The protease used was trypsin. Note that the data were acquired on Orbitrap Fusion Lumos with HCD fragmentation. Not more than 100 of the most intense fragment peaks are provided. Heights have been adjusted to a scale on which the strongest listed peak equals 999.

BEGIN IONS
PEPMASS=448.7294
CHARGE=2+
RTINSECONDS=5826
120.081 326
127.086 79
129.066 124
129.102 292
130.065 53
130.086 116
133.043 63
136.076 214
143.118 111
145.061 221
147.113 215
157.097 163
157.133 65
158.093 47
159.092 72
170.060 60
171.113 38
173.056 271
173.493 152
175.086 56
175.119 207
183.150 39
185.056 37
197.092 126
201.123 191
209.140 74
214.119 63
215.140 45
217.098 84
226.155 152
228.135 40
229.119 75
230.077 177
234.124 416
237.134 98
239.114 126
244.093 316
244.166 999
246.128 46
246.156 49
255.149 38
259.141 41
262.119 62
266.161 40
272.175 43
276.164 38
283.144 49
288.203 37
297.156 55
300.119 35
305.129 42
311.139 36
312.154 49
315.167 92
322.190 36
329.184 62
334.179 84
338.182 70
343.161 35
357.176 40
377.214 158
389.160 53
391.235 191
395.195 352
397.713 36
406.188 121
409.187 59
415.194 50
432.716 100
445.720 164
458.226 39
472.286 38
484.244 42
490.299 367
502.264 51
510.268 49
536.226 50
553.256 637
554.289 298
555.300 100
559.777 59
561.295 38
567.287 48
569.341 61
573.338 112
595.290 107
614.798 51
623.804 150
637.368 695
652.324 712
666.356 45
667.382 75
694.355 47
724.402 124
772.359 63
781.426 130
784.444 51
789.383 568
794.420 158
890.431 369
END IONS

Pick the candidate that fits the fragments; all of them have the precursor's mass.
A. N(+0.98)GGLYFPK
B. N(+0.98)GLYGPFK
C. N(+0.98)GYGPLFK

The answer is N(+0.98)GGLYFPK, option A.

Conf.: high, 99%
Peak assignments:
147.113: y1
244.166: y2
391.235: y3
667.382: y5
724.402: y6
781.426: y7
173.056: b2
230.077: b3
343.161: b4
129.102: y1-H2O
130.086: y1-NH3
226.155: y2-H2O
145.061: a2
315.167: a4
228.135: internal-GGL
120.081: imm. F
136.076: imm. Y